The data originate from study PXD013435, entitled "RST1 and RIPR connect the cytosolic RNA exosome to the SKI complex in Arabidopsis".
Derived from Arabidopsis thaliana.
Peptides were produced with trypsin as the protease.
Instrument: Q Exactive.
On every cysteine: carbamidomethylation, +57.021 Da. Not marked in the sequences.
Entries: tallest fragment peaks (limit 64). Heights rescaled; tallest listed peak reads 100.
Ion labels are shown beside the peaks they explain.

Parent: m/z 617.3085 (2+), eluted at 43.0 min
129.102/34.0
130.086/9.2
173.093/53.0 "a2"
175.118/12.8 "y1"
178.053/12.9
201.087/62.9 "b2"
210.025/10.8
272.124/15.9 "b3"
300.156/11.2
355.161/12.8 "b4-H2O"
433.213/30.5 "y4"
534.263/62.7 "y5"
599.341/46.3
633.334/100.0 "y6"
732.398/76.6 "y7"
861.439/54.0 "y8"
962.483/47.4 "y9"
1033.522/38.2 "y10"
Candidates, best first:
1) AEATEVVTGSNR [very high]
PTMs: none
Calculated monoisotopic mass: 1232.5997 Da
Precursor mass error: +2.2 ppm
Matched intensity: 82%
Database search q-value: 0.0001
Precursor neutral mass: 1232.602 Da